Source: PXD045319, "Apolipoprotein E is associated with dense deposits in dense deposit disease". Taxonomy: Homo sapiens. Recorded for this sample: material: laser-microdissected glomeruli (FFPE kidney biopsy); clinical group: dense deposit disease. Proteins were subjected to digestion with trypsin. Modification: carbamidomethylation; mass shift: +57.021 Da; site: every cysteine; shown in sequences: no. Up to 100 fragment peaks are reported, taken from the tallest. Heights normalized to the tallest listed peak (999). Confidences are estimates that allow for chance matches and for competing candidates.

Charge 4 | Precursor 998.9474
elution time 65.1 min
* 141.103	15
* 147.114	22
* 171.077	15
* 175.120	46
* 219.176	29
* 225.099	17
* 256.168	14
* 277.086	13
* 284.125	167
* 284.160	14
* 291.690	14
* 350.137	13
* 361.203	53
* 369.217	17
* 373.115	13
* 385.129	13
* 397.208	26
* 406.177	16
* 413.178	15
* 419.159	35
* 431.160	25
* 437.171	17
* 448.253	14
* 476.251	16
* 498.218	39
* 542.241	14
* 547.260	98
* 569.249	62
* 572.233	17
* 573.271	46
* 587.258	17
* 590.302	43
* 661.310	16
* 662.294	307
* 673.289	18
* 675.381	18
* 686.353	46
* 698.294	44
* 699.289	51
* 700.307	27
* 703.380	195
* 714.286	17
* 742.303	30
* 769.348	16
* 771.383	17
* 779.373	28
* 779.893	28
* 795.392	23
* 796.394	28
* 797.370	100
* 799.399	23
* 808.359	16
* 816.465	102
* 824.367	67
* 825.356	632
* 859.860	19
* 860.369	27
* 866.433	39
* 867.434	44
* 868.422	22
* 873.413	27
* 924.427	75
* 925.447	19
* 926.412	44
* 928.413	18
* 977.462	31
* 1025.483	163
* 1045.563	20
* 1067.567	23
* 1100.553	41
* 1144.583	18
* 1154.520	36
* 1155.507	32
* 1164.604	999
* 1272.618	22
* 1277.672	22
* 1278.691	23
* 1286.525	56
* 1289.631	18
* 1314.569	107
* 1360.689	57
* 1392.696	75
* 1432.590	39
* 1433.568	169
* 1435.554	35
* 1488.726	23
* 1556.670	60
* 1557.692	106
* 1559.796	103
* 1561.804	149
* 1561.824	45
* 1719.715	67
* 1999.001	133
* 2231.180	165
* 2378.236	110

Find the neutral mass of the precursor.
3991.760 Da, calculated as (m/z − 1.00728) × 4.

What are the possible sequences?
AALGYNILTQEDAQSVYDASYYGGQCETVYN[Deamidated]GEWR (0.98)

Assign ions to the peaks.
y1 = 175.120; b3 = 256.168; internal YDA = 350.137; y2 = 361.203; internal YGGQ = 406.177; y6^2 = 413.178; internal YDAS = 437.171; b5 = 476.251; y4 = 547.260; y9-NH3^2 = 569.249; b6-NH3 = 573.271; b6 = 590.302; y5 = 662.294; a7 = 675.381; b7-NH3 = 686.353; b7 = 703.380; b8 = 816.465; y6 = 825.356; y14^2 = 860.369; y7 = 924.427; y8 = 1025.483; b10 = 1045.563; y9 = 1154.520; b12-NH3 = 1272.618; b12 = 1289.631; b13 = 1360.689; b14 = 1488.726; y13 = 1556.670; y14 = 1719.715

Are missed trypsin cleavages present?
No missed sites.